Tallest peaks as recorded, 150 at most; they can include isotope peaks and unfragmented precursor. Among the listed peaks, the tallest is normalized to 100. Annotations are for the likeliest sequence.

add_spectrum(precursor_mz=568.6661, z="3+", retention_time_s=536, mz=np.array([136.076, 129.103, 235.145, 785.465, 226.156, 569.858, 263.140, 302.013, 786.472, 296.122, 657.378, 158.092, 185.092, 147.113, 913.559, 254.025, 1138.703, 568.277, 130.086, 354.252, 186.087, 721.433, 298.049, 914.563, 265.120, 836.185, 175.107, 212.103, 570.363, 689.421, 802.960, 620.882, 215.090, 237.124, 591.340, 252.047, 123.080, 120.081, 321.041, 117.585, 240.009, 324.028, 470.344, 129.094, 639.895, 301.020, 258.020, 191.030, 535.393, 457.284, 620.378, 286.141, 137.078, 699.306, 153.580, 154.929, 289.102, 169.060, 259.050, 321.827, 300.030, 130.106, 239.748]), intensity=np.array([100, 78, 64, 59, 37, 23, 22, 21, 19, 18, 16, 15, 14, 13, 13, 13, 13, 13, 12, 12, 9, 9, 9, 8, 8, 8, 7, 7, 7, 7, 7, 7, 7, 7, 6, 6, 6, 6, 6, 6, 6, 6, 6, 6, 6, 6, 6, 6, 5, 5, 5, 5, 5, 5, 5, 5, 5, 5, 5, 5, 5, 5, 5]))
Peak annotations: 129.103 is y1-H2O, 130.086 is y1-NH3, 130.106 is y1-H2O isotope, 136.076 is imm(Y), 137.078 is imm(Y) isotope, 147.113 is y1, 212.103 is PN internal, 226.156 is PK internal, 235.145 is a2, 237.124 is YT-CO internal, 263.140 is b2, 265.120 is YT internal, 354.252 is PKK internal, 457.284 is y8^2+, 620.378 is y11^2+, 620.882 is y11^2+ isotope, 721.433 is y13^2+, 785.465 is y7, 786.472 is y7 isotope, 802.960 is y14^2+, 913.559 is y8, 914.563 is y8 isotope, 1138.703 is y10
Potential peptides: {"VYTTTPKKPNSALRK": "very strong"}
Mods: none | Elemental formula: C76H130N22O22 | Calculated mass: 1702.9730 Da | Precursor mass error: +2.0 ppm | Explained intensity: 61% | Protein's organism: Nitrospira moscoviensis | Stretches of unproven order: P6-K7, P9-R14

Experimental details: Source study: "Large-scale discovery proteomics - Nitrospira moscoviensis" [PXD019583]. Sample from Nitrospira moscoviensis. Experimental condition: strain: M-1; genome: NZ_CP011801.1; material: cells; medium: NOB mineral salts medium with nitrite; setting: membrane bioreactor, steady state; extract: membrane protein fraction (DDM solubilised). enzyme=trypsin. The peptides were measured on Q Exactive.